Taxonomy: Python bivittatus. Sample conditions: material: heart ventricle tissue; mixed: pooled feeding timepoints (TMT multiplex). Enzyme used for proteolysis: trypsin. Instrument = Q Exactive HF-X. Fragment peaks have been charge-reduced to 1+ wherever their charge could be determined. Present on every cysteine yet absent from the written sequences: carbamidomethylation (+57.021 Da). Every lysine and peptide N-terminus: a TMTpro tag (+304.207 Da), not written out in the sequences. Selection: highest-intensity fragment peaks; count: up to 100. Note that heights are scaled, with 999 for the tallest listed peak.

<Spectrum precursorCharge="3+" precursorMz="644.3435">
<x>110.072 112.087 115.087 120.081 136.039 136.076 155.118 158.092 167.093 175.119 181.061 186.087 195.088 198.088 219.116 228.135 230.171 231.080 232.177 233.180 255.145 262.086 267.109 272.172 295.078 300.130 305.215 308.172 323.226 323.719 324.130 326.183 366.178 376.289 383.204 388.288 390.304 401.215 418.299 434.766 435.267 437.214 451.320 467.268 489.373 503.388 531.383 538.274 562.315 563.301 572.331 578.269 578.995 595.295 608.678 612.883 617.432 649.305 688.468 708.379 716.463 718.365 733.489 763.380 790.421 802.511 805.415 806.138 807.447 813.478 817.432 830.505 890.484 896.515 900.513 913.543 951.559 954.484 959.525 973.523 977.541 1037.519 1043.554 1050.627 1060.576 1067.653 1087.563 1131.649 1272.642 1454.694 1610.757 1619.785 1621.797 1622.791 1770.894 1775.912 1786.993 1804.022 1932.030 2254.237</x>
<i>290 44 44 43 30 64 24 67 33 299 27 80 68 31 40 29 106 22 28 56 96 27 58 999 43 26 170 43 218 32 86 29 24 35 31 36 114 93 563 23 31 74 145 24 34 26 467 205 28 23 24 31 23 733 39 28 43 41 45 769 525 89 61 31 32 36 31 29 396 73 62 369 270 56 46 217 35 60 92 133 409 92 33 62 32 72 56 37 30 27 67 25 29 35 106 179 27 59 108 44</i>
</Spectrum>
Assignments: y1 at 175.119 | y2 at 272.172 | y3 at 401.215 | y4 at 538.274 | y5 at 595.295 | y6 at 708.379 | y7 at 807.447 | y8 at 954.484 | b1 at 418.299 | b2 at 531.383 | b4 at 716.463 | b5 at 830.505 | b6 at 977.541 | y1-NH3 at 158.092 | y2-NH3 at 255.145 | y3-H2O at 383.204 | y5-NH3 at 578.269 | y7-NH3 at 790.421 | y8-CH4SO at 890.484 | y9-CH4SO at 1037.519 | b5-NH3 at 813.478 | b6-CH4SO at 913.543 | b6-H2O at 959.525 | b7-CH4SO at 1060.576 | a1 at 390.304 | a2 at 503.388 | a3 at 617.432 | a4 at 688.468 | a5 at 802.511 | GH-CO internal at 167.093 | NA internal at 186.087 | GH internal at 195.088 | IN internal at 228.135 | NM[Oxidation] internal at 262.086 | HE internal at 267.109 | M[Oxidation]M[Oxidation] internal at 295.078 | NAN internal at 300.130 | LGH internal at 308.172 | GHE internal at 324.130 | LGHE internal at 437.214 | immonium H at 110.072 | immonium R-NH3 at 112.087 | intact tag at 305.215
Peptide call: LINANM[Oxidation]M[Oxidation]VLGHEPR
Certainty: 0.99
Molecular formula: C76[13C]7H140N22[15N]2O24S2; Calculated monoisotopic mass: 1930.0089 Da; Error: -0.1 ppm; Backbone bonds with an ion: 12 of 13; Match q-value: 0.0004; Protein: 26S proteasome non-ATPase regulatory subunit 14-like (LOC103052409, A0A9F2RCF2); Organism: Python bivittatus; Residues the ladder does not order: N3-A4